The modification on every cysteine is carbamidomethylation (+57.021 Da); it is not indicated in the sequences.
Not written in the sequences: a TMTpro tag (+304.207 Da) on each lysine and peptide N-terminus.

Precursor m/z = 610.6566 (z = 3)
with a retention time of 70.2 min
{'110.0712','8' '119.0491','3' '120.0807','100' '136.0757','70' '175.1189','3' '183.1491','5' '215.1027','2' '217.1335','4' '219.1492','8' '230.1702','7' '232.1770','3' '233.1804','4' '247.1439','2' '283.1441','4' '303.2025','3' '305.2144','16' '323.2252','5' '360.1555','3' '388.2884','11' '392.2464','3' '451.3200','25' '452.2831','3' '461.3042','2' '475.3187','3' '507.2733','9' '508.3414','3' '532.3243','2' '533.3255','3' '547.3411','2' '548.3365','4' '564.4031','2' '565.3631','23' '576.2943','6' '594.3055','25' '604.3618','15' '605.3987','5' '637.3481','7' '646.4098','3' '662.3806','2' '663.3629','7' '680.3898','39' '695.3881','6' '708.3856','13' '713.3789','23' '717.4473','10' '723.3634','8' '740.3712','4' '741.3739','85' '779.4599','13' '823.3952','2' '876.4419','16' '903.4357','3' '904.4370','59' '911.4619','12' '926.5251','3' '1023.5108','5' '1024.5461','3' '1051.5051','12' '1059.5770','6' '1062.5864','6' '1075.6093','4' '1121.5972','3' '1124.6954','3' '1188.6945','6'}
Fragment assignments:
  451.3200 y1 +K
  565.3631 y2 +N
  680.3898 y3 +D
  779.4599 y4 +V
  926.5251 y5 +F
  392.2464 b1 +S
  507.2733 b2 +D
  594.3055 b3 +S
  741.3739 b4 +F
  904.4370 b5 +Y
  1051.5051 b6 +F
  548.3365 y2-NH3
  662.3806 y3-H2O
  663.3629 y3-NH3
  576.2943 b3-H2O
  723.3634 b4-H2O
  713.3789 a4
  876.4419 a5
  1023.5108 a6
  215.1027 int. VD
  219.1492 int. FV-CO
  247.1439 int. FV
  120.0807 immonium F
  136.0757 immonium Y
  305.2144 whole tag
Ranked matches: {"SDSFYFVDNK": "99%"}
Mods: only the fixed ones
Molecular formula: C72[13C]14H126N14[15N]4O25
Monoisotopic mass: 1828.9493 Da
Error: -0.7 ppm
Matched intensity: 75%
Bonds covered: 9 of 9
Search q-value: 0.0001
Observed mass: 1828.948 Da

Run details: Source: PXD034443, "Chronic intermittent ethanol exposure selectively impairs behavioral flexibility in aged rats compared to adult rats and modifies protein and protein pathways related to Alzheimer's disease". Source organism: Rattus norvegicus. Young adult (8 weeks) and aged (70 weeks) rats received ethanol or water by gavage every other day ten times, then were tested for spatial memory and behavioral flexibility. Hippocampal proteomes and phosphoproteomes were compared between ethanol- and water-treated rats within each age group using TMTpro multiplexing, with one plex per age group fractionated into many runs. Protease: trypsin. The peptides were measured on Q Exactive HF.